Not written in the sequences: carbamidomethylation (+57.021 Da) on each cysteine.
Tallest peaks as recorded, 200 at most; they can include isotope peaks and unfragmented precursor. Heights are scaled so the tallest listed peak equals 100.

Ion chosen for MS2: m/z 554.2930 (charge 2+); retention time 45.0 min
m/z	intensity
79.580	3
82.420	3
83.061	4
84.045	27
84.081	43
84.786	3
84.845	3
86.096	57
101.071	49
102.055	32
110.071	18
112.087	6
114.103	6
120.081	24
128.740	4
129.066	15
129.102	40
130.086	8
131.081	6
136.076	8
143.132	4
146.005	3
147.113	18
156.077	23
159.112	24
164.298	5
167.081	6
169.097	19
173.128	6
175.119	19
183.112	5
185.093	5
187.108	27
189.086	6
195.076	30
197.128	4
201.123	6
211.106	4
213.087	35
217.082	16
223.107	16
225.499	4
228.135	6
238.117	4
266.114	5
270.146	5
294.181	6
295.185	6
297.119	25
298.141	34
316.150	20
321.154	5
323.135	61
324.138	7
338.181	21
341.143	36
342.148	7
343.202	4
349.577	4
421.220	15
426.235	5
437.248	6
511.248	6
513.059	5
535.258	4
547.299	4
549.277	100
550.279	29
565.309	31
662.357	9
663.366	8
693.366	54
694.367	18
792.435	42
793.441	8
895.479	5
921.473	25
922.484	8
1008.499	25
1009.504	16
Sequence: VSEVQQVYR
Confidence: 99%
Precursor error: -0.5 ppm; Explained intensity: 40%; Cleavages seen: 8 of 8; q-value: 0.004; Source protein: Bifunctional DNA-directed RNA polymerase subunit beta-beta' (rpoBC, O25806); Position in protein: 2744-2752; Species: Helicobacter pylori; Order taken from the database: none
Peak identities:
immonium E-18	84.045
immonium Q	101.071
immonium E	102.055
immonium R-17	112.087
immonium Y	136.076
a2	159.112
b2-18	169.097
y1	175.119
b2	187.108
b3-18	298.141
b3	316.150
y2-17	321.154
y2	338.181
y3	437.248
y4-18	547.299
y4	565.309
y5	693.366
y5 M+1	694.367
y6	792.435
y6 M+1	793.441
y7	921.473
y7 M+1	922.484
y8	1008.499
y8 M+1	1009.504

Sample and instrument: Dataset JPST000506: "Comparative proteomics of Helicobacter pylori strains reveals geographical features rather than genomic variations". Recorded for this sample: organism: Helicobacter pylori. The proteins had been digested by trypsin.